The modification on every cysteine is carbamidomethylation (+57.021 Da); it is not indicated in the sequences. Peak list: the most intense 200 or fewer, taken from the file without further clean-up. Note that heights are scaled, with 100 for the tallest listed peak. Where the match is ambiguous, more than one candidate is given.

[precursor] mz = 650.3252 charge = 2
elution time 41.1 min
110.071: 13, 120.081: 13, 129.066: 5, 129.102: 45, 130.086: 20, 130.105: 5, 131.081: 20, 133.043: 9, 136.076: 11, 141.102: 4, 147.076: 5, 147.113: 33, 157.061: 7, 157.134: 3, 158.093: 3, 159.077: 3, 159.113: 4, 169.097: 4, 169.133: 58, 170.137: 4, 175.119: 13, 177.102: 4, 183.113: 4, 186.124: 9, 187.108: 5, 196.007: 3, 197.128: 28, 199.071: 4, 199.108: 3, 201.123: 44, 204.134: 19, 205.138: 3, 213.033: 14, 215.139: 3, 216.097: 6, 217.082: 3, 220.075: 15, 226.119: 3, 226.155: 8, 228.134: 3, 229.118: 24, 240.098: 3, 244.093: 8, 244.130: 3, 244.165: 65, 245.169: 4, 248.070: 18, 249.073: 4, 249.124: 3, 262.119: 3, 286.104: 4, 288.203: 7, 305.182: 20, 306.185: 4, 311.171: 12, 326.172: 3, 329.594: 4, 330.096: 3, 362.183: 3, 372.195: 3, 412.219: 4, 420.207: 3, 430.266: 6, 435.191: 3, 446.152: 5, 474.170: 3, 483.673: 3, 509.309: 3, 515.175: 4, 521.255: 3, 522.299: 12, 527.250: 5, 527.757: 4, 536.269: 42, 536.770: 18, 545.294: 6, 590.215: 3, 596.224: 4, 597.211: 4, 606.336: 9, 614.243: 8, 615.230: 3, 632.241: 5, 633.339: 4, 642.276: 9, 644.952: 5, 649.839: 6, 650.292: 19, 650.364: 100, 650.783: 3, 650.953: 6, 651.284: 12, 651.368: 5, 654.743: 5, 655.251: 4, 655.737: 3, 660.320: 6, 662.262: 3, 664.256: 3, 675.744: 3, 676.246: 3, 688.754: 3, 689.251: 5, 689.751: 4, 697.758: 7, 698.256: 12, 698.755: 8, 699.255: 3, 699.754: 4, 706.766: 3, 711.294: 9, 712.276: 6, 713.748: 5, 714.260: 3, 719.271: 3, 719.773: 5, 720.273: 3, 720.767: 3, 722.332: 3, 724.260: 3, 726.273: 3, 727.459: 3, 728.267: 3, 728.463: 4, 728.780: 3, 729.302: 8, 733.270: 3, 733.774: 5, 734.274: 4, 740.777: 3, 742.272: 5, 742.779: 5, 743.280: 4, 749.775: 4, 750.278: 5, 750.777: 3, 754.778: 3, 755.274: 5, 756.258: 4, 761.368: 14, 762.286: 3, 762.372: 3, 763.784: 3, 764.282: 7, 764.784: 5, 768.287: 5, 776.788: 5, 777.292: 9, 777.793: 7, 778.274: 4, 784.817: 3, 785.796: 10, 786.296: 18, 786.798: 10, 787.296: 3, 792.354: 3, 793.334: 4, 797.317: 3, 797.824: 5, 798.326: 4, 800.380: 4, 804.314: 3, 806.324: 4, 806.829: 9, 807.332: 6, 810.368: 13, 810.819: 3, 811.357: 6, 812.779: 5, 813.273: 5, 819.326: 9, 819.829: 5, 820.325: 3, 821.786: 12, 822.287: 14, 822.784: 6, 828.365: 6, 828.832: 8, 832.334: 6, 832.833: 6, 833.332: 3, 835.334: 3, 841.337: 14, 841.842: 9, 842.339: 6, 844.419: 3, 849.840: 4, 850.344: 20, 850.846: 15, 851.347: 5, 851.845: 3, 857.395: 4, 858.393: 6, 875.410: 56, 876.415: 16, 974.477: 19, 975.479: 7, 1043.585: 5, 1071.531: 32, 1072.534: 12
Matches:
- VEPVNTDDSVPK (prob. 0.99)
Modified residues: none; Calculated mass: 1298.6354 Da; Matched intensity: 31%; Bonds covered: 9 of 11; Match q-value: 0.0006; Protein's organism: Bos taurus
Fragment ions:
* 129.102 = y1-H2O
* 130.086 = y1-NH3
* 130.105 = y1-H2O isotope
* 147.113 = y1
* 201.123 = a2
* 226.155 = y2-H2O
* 229.118 = b2
* 244.165 = y2
* 245.169 = y2 isotope
* 311.171 = internal PVN
* 326.172 = b3
* 412.219 = internal PVNT
* 430.266 = y4
* 446.152 = internal NTDD
* 536.269 = y10++
* 536.770 = y10++ isotope
* 545.294 = y5
* 642.276 = internal PVNTDD
* 660.320 = y6
* 761.368 = y7
* 762.372 = y7 isotope
* 857.395 = y8-H2O
* 875.410 = y8
* 876.415 = y8 isotope
* 974.477 = y9
* 975.479 = y9 isotope
* 1071.531 = y10
* 1072.534 = y10 isotope

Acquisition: Origin (species): Bos taurus. The sample: material: rod outer segment membranes. Proteins were subjected to digestion with trypsin. The fragmentation method was HCD, and the measurements were made on Orbitrap Exploris 480.